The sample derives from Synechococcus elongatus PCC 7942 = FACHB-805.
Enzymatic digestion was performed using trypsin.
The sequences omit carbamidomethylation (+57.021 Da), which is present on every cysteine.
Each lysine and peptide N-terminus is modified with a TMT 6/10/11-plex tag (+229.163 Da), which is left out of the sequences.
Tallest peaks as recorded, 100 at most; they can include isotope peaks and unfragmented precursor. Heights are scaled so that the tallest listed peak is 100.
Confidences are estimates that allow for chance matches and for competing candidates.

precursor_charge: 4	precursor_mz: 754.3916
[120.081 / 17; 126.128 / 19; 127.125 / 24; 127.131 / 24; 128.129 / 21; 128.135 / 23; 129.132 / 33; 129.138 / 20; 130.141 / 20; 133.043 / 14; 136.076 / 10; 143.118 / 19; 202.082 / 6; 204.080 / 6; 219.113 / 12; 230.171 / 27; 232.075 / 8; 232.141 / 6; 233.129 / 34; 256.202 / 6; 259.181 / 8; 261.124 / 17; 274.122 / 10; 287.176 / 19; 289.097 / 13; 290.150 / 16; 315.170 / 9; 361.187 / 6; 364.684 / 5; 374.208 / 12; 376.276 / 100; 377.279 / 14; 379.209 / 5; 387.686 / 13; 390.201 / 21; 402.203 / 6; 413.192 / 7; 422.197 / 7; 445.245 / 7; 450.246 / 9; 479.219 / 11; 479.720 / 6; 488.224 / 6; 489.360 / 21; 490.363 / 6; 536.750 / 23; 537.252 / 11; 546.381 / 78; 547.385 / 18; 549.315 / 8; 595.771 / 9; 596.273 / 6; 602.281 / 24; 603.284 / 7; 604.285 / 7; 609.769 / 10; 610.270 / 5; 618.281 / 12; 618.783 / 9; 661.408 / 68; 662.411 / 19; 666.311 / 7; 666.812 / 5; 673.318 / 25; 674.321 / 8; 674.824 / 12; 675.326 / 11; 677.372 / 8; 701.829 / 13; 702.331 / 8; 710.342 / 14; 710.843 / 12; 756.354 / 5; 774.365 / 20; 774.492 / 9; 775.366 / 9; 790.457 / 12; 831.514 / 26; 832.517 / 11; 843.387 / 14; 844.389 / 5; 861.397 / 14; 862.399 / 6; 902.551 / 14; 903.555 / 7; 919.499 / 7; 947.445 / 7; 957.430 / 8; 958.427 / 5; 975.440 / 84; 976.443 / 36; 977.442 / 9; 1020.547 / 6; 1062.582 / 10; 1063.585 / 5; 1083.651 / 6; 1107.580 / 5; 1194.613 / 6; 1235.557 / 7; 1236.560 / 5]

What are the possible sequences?
1. CPDATSNPYLAFAAMLCAGIDGIK (highly likely)

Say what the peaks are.
120.081 is F immonium, 126.128 is tag reporter, 127.125 is tag reporter, 127.131 is tag reporter, 128.129 is tag reporter, 128.135 is tag reporter, 129.132 is tag reporter, 129.138 is tag reporter, 130.141 is tag reporter, 133.043 is C(cam) immonium, 136.076 is Y immonium, 202.082 is int. SN, 204.080 is int. CA-CO, 219.113 is int. AF, 230.171 is tag ion, 232.075 is int. CA, 233.129 is int. PY-CO, 261.124 is int. PY, 274.122 is int. LC, 289.097 is int. CAG, 290.150 is int. AFA, 361.187 is int. AFAA, 374.208 is int. PYL, 376.276 is y1, 377.279 is y1 isotope, 390.201 is b1, 445.245 is int. PYLA, 489.360 is y2, 490.363 is y2 isotope, 546.381 is y3, 547.385 is y3 isotope, 602.281 is b3, 603.284 is b3 isotope, 661.408 is y4, 662.411 is y4 isotope, 673.318 is b4, 674.321 is b4 isotope, 756.354 is b5-H2O, 774.365 is b5, 774.492 is y5, 775.366 is b5 isotope, 831.514 is y6, 832.517 is y6 isotope, 843.387 is b6-H2O, 844.389 is b6-H2O isotope, 861.397 is b6, 862.399 is b6 isotope, 902.551 is y7, 903.555 is y7 isotope, 947.445 is a7, 957.430 is b7-H2O, 958.427 is b7-H2O isotope, 975.440 is b7, 976.443 is b7 isotope, 977.442 is b7 2nd isotope, 1020.547 is y17^2, 1062.582 is y8, 1063.585 is y8 isotope, 1235.557 is b9, 1236.560 is b9 isotope

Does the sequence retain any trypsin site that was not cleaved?
None present.

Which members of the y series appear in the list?
y1, y2, y3, y4, y5, y6, y7, y8 and y17.

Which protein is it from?
Glutamine synthetase (Synpcc7942_2156, Q31L83), residues 364 to 387 (not unique: other genes encoding it, 2).

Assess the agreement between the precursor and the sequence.
m/z calculated: 754.3852. Resulting error: +8.5 ppm.